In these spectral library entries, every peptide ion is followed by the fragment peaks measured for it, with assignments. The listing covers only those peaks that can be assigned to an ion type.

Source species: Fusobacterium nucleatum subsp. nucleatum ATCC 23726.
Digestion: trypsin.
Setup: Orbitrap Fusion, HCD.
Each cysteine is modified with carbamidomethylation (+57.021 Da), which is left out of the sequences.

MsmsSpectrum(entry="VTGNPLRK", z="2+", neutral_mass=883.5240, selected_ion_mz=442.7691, peak_list=[(129.102,88.0,"y_1-H2O"),(130.085,12.4,"y_1-NH3"),(147.112,15.7,"y_1"),(173.128,62.9,"a_2"),(183.114,6.4,"b_2-H2O"),(201.123,34.9,"b_2"),(240.133,13.2,"b_3-H2O"),(257.176,10.6,"y_4++"),(286.186,6.5,"y_2-NH3"),(314.200,10.9,"y_5++"),(325.188,24.1,"int(NPL)"),(342.712,7.3,"y_6++"),(367.248,6.3,"int(PLR)"),(393.236,18.1,"y_7++"),(496.325,10.8,"y_4-NH3"),(513.351,82.3,"y_4"),(627.391,16.0,"y_5"),(667.380,14.9,"y_6-NH3"),(684.416,100.0,"y_6"),(768.437,12.7,"y_7-NH3"),(785.463,64.4,"y_7")])
P(correct): 98%

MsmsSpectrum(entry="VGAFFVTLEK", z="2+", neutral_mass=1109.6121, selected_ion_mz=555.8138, peak_list=[(120.081,50.8,"imm. F"),(129.102,22.6,"a_2"),(130.086,6.1,"y_1-NH3"),(147.113,15.5,"y_1"),(157.098,100.0,"b_2"),(183.113,18.7,"int(VT-H2O)"),(187.145,5.0,"int(TL-CO)"),(191.118,22.9,"int(AF-CO)"),(201.124,3.9,"int(VT)"),(215.140,9.3,"int(TL)"),(219.113,8.3,"int(AF)"),(219.152,5.5,"int(FV-CO)"),(228.136,44.2,"b_3"),(243.136,3.9,"int(LE)"),(247.145,8.2,"int(FV)"),(258.146,16.7,"y_2-H2O"),(267.151,14.6,"int(FF-CO)"),(295.146,13.7,"int(FF)"),(344.186,8.7,"int(TLE)"),(366.185,7.7,"int(AFF)"),(389.242,26.3,"y_3"),(394.215,4.9,"int(FFV)"),(423.206,10.5,"int(GAFF)"),(461.276,3.6,"int(FVTL)"),(490.290,61.0,"y_4"),(494.279,5.9,"a_5"),(522.275,7.9,"b_5"),(589.359,48.2,"y_5"),(736.427,71.3,"y_6"),(883.497,33.6,"y_7"),(954.534,15.3,"y_8"),(1011.554,46.9,"y_9")])
P(correct): 99%